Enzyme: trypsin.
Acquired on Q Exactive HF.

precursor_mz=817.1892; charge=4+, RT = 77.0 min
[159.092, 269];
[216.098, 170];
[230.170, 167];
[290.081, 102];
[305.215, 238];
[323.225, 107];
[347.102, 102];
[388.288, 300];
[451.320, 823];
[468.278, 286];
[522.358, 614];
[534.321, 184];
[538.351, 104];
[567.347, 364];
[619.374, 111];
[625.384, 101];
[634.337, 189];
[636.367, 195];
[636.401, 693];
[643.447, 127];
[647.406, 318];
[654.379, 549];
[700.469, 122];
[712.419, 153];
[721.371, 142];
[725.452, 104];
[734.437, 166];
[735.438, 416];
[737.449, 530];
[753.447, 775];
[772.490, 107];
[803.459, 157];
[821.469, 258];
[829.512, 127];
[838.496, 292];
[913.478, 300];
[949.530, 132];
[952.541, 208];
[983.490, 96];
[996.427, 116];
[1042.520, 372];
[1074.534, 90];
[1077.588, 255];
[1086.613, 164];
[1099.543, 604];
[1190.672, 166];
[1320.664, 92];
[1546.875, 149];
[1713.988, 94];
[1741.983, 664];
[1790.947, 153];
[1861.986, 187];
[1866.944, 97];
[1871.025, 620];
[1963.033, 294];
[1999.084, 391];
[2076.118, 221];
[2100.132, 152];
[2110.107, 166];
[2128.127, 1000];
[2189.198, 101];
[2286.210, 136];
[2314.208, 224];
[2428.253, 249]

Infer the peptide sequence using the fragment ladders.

Precursor m/z 817.1892 at 4+ works out to 3264.728 Da neutral mass.

Stepping through the y ions from the C-terminus, beginning from water plus a proton (19.018):
y1 451.320: +432.302 = K(+304.21)
y2 522.358: +71.038 = A
y3 636.401: +114.043 = N
y4 737.449: +101.048 = T
y5 838.496: +101.047 = T
y6 952.541: +114.045 = N
How far from the last y ion to MH+? 2313.19 = an unassigned stretch

From the N-terminus, the b series, with one proton (1.007) as its origin:
b1 468.278: +467.271 = Y with the terminal +304.21
b2 567.347: +99.069 = V
b3 654.379: +87.032 = S
b4 753.447: +99.068 = V
b5 913.478: +160.031 = C(+57.02)
b6 1042.520: +129.042 = E
b7 1099.543: +57.023 = G
b? 1741.983: +642.440 = an unassigned stretch
b? 1871.025: +129.042 = E
b? 1999.084: +128.059 = Q
b? 2128.127: +129.043 = E
b? 2314.208: +186.081 = W
b? 2428.253: +114.045 = N

Together the steps give [TMTpro]-YVSVC[Carbamidomethyl]EG(642.440 Da)EQEWNTTNAK[TMTpro], with each open stretch written as its mass.

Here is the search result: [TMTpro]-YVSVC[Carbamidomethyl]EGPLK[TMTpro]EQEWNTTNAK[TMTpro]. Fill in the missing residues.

The gap of 642.440 is PLK[TMTpro], calculated 642.439.
Peptide mass: 3264.727 Da (calculated).

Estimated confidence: very high, 99%
Ions assigned: 451.320 = y1+ +K[TMTpro], 522.358 = y2+ +A, 636.401 = y3+ +N, 737.449 = y4+ +T, 838.496 = y5+ +T, 952.541 = y6+ +N, 634.337 = y8++ +EW, 468.278 = b1+ +[TMTpro]-Y, 567.347 = b2+ +V, 654.379 = b3+ +S, 753.447 = b4+ +V, 913.478 = b5+ +C[Carbamidomethyl], 1042.520 = b6+ +E, 1099.543 = b7+ +G, 1741.983 = b10+ +PLK[TMTpro], 1871.025 = b11+ +E, 1999.084 = b12+ +Q, 2128.127 = b13+ +E, 2314.208 = b14+ +W, 2428.253 = b15+ +N, 619.374 = y3-NH3+, 821.469 = y5-NH3+, 636.367 = b3-H2O+, 735.438 = b4-H2O+, 2110.107 = b13-H2O+, 725.452 = a4+, 1713.988 = a10+, 2100.132 = a13+, 2286.210 = a14+, 216.098 = int(NT), 290.081 = int(C[Carbamidomethyl]E), 347.102 = int(C[Carbamidomethyl]EG), 643.447 = int(PLK[TMTpro]), 700.469 = int(GPLK[TMTpro]), 772.490 = int(PLK[TMTpro]E), 159.092 = imm. W, 305.215 = cleaved tag